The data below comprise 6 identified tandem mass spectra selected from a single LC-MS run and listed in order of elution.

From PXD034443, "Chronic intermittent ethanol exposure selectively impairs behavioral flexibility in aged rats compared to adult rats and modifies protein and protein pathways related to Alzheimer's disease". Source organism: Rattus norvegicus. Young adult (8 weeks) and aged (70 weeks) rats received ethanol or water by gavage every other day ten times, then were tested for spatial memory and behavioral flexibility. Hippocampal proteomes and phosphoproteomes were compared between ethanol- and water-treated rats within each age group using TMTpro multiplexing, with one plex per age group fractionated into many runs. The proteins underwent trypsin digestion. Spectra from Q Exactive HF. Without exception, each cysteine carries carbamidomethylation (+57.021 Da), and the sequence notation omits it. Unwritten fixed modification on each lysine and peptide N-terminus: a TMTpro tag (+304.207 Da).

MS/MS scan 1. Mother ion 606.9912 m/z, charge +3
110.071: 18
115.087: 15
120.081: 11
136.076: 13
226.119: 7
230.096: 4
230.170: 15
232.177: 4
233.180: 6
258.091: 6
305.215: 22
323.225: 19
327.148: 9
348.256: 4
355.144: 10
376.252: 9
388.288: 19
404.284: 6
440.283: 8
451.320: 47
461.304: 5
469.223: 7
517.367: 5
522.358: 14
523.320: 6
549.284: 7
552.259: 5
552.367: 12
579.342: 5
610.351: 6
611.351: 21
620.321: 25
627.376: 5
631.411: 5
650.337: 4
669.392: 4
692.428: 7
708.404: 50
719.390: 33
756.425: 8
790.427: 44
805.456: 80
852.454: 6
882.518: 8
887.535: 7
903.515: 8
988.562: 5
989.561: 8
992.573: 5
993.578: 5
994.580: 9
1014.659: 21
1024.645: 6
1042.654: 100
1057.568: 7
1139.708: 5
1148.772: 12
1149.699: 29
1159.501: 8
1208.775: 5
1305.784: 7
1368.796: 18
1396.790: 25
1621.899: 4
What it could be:
1. EDAVALCSM(+15.99)AK | secure, 99%
Matched peaks: whole tag = 305.215, y1 = 451.320, y2 = 522.358, b2 = 549.284, b3 = 620.321, y3 = 669.392, y4-64 = 692.428, b4 = 719.390, y4 = 756.425, b5 = 790.427, y5-64 = 852.454, b6 = 903.515

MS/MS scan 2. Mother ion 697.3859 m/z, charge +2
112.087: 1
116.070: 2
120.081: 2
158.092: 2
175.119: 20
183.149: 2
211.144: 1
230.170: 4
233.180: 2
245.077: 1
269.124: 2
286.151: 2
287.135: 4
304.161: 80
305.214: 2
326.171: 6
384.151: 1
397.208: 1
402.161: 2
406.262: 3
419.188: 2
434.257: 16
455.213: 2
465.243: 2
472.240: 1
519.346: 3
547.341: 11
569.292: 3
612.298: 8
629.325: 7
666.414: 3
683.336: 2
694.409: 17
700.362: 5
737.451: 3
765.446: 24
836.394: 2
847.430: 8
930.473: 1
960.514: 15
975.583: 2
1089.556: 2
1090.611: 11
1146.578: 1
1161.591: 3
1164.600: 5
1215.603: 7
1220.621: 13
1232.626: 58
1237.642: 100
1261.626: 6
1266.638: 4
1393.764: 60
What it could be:
1. EIFAPLDER | secure, 99%
Matched peaks: R-17 immonium = 112.087, F immonium = 120.081, y1-17 = 158.092, y1 = 175.119, int. PL-28 = 183.149, int. PL = 211.144, int. DE = 245.077, y2-18 = 286.151, y2-17 = 287.135, y2 = 304.161, whole tag = 305.214, int. PLD = 326.171, int. APLD = 397.208, y3-17 = 402.161, a1 = 406.262, y3 = 419.188, b1 = 434.257, int. PLDE = 455.213, a2 = 519.346, b2 = 547.341, y5-17 = 612.298, y5 = 629.325, a3 = 666.414, y6-17 = 683.336, b3 = 694.409, y6 = 700.362, a4 = 737.451, b4 = 765.446, y7 = 847.430, y8 = 960.514, b6 = 975.583, b7 = 1090.611, parent = 1393.764

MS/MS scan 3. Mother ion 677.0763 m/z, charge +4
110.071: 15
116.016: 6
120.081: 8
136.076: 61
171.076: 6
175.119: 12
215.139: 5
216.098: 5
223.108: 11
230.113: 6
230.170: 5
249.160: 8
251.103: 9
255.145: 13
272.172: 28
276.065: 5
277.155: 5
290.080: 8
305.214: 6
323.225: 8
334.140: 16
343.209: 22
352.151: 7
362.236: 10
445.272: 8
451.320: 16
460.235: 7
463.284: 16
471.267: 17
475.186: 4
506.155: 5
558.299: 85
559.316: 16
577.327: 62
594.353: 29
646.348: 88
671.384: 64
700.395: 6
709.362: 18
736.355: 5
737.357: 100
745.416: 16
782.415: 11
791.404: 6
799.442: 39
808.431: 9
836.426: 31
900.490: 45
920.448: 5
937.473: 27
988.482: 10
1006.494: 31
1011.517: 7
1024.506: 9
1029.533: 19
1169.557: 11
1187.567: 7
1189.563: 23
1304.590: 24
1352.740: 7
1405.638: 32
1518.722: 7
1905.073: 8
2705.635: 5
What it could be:
1. GTNCVTSYLTDCETQLSQAPR | secure, 99%
Matched peaks: Y immonium = 136.076, y1 = 175.119, int. LT = 215.139, int. TN = 216.098, int. SY-28 = 223.108, int. TQ = 230.113, int. YL-28 = 249.160, int. SY = 251.103, y2-17 = 255.145, y2 = 272.172, int. DC = 276.065, int. YL = 277.155, int. CE = 290.080, whole tag = 305.214, int. TSY-18 = 334.140, y3 = 343.209, int. TSY = 352.151, b1 = 362.236, b2-18 = 445.272, b2 = 463.284, y4 = 471.267, int. TDCE = 506.155, y5 = 558.299, b3-18 = 559.316, b3 = 577.327, y6 = 671.384, a4 = 709.362, b4 = 737.357, y7-17 = 782.415, y7 = 799.442, a5 = 808.431, b5 = 836.426, y8 = 900.490, b6-17 = 920.448, b6 = 937.473, b7-18 = 1006.494, y9-18 = 1011.517, b7 = 1024.506, y9 = 1029.533, b8-18 = 1169.557, b8 = 1187.567, y10 = 1189.563, y11 = 1304.590, y12 = 1405.638, y13 = 1518.722

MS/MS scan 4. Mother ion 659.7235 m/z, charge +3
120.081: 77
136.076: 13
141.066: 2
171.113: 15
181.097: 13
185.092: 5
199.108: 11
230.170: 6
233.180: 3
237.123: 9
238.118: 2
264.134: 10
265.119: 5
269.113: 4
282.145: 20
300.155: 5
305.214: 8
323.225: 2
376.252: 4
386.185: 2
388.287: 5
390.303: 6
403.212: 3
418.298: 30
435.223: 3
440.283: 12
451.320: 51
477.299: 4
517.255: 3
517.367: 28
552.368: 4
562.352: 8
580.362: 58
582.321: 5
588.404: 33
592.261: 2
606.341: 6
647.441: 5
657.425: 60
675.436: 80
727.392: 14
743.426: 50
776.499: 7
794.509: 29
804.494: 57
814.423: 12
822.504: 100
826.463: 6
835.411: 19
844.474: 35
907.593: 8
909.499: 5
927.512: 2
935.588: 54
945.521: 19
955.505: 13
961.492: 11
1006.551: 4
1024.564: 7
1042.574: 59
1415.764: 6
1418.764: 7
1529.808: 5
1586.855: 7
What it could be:
1. LVASFIPTTYEK | secure, 99%
Matched peaks: F immonium = 120.081, Y immonium = 136.076, int. VA = 171.113, int. PT-18 = 181.097, int. PT = 199.108, int. TY-28 = 237.123, int. TY = 265.119, int. PTT-18 = 282.145, int. PTT = 300.155, whole tag = 305.214, a1 = 390.303, b1 = 418.298, y1 = 451.320, b2 = 517.367, y2-18 = 562.352, y2 = 580.362, b3 = 588.404, int. PTTYE = 592.261, a4 = 647.441, b4-18 = 657.425, b4 = 675.436, y3 = 743.426, a5 = 794.509, b5-18 = 804.494, b5 = 822.504, y4-18 = 826.463, y4 = 844.474, a6 = 907.593, y5-18 = 927.512, b6 = 935.588, y5 = 945.521, y6-18 = 1024.564, y6 = 1042.574

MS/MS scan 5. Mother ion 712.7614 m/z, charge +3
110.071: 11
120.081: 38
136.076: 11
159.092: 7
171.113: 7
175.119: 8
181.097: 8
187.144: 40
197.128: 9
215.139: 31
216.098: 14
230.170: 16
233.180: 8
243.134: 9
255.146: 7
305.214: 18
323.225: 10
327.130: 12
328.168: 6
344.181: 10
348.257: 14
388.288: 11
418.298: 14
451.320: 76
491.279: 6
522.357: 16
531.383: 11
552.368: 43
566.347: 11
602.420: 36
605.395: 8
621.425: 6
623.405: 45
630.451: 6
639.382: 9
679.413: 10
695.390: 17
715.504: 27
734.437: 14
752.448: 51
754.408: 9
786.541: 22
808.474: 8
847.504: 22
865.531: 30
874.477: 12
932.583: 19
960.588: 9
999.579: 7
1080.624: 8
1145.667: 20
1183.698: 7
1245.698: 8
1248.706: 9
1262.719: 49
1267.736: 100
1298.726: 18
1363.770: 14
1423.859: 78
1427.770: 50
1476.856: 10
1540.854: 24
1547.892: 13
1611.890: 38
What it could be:
1. VLLCGLQGLGAEVAK | probable, 90%
Matched peaks: whole tag = 305.214, y1 = 451.320, y2 = 522.357, y3 = 621.425, b3 = 630.451, b5 = 847.504, b6 = 960.588, b8 = 1145.667

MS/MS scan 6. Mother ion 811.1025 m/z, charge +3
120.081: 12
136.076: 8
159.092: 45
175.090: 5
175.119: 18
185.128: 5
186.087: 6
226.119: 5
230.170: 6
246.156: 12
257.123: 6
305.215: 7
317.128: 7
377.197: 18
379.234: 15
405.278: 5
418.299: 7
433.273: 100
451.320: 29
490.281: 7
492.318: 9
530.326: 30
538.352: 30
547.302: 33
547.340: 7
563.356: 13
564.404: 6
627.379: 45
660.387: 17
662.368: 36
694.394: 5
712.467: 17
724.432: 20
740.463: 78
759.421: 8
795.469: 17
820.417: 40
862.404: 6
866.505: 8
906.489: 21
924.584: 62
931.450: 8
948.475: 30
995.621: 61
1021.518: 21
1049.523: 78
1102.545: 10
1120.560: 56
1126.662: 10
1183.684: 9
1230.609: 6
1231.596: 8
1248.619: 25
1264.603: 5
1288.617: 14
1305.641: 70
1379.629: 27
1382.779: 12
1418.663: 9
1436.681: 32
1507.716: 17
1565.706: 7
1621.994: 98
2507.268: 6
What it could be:
1. QPPLALAMGQATQCLGLMAR | secure, 99%
Matched peaks: y1 = 175.119, int. LA = 185.128, int. GQ = 186.087, y2 = 246.156, int. GQA = 257.123, whole tag = 305.215, int. MGQ = 317.128, y3 = 377.197, int. PPLA = 379.234, a1 = 405.278, b1 = 433.273, y4 = 490.281, int. PPLAL = 492.318, b2 = 530.326, y5 = 547.302, int. PPLALA = 563.356, b3 = 627.379, y6 = 660.387, a4 = 712.467, b4 = 740.463, y7 = 820.417, b6 = 924.584, y8-17 = 931.450, y8 = 948.475, b7 = 995.621, y9 = 1049.523, y10-18 = 1102.545, y10 = 1120.560, b8 = 1126.662, b9 = 1183.684, y11-18 = 1230.609, y11-17 = 1231.596, y11 = 1248.619, y12-17 = 1288.617, y12 = 1305.641, b11 = 1382.779, y13-18 = 1418.663, y13 = 1436.681, y14 = 1507.716